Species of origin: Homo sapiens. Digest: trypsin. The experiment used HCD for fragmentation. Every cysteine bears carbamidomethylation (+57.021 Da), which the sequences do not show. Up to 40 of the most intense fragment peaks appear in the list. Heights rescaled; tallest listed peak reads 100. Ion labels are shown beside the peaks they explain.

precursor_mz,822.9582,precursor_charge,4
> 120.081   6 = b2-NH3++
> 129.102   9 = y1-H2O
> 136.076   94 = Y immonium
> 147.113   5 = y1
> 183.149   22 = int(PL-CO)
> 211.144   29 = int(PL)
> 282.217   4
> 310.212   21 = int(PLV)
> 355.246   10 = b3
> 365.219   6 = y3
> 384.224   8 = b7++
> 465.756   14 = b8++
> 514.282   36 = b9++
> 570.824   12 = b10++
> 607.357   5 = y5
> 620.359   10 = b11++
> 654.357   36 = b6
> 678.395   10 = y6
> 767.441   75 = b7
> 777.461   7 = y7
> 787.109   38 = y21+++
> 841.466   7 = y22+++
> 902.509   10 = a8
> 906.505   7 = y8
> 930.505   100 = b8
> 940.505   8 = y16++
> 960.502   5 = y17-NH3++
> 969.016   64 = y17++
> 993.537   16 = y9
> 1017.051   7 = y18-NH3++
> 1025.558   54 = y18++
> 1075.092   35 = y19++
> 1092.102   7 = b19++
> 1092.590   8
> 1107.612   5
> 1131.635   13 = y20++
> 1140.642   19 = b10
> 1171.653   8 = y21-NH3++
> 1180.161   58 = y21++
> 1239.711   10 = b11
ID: RVVPSDLYPLVLGFLRDNQLSEVANKFAK, 99%
Elemental formula: C151H242N40O42
Calculated monoisotopic mass: 3287.8030 Da
Precursor error: +0.2 ppm
Share of listed intensity explained: 98%
Source protein: Nucleolar and coiled-body phosphoprotein 1 (NOLC1, Q14978)
Neutral mass: 3287.804 Da
Order not shown by the fragments: R1-V3, P4-D6, F14-Q19, N25-K26, F27-A28